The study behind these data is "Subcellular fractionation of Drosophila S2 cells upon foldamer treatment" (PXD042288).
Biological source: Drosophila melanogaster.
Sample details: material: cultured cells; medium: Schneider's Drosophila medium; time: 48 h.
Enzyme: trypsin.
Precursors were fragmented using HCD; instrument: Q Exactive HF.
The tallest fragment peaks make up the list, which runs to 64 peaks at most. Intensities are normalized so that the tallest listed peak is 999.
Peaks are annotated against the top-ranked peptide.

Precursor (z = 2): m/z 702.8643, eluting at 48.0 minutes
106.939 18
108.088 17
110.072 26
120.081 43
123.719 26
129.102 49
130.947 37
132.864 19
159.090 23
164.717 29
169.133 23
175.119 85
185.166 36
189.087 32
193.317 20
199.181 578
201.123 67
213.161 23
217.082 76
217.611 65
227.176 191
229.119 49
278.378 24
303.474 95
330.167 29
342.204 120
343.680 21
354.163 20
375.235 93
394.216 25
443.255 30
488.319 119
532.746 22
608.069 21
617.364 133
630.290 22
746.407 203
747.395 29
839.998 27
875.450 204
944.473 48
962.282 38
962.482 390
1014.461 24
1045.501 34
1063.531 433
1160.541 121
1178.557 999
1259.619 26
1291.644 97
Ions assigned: 175.119 [y1 +R] | 375.235 [y3 +SL] | 488.319 [y4 +L] | 617.364 [y5 +E] | 746.407 [y6 +E] | 875.450 [y7 +E] | 962.482 [y8 +S] | 1063.531 [y9 +T] | 1178.557 [y10 +D] | 1291.644 [y11 +L] | 227.176 [b2 +LL] | 342.204 [b3 +D] | 443.255 [b4 +T] | 944.473 [y8-H2O] | 1160.541 [y10-H2O] | 199.181 [a2] | 189.087 [int(TS)] | 201.123 [int(LS)] | 217.082 [int(DT)] | 229.119 [int(LD)] | 330.167 [int(LDT)]
Sequence: LLDTSEEELSLR (0.99)
Modified residues: none
Monoisotopic mass: 1403.7144 Da
Bond coverage: 10 of 11
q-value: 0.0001
Measured neutral mass: 1403.714 Da
Order not shown by the fragments: S10-L11